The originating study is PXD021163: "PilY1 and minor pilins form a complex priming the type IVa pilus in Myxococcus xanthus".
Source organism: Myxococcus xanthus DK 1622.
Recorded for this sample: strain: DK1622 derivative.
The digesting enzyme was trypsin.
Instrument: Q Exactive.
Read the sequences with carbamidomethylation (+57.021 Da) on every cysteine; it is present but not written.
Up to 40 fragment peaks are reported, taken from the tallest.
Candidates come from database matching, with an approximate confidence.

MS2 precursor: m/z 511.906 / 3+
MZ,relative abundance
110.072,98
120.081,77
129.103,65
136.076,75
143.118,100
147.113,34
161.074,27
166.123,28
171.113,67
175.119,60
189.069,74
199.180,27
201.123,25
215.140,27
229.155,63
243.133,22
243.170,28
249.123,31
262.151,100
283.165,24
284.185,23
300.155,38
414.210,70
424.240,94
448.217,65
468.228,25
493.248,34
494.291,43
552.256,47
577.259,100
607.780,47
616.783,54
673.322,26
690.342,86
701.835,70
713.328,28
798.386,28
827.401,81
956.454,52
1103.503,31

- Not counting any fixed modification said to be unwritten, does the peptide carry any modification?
  No reportable modification.

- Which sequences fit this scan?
  #1 MGIEFEHIEGESR, confident, 99%

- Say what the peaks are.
  110.072 [immonium H] | 120.081 [immonium F] | 143.118 [internal-GI-CO] | 161.074 [a2] | 171.113 [internal-GI] | 175.119 [y1] | 189.069 [b2] | 215.140 [internal-IE-CO] | 243.133 [internal-IE] | 262.151 [y2] | 300.155 [internal-GIE] | 448.217 [y4] | 468.228 [y12+++] | 552.256 [y9++] | 577.259 [y5] | 607.780 [y10-H2O++] | 616.783 [y10++] | 673.322 [y11++] | 690.342 [y6] | 701.835 [y12++] | 827.401 [y7] | 956.454 [y8]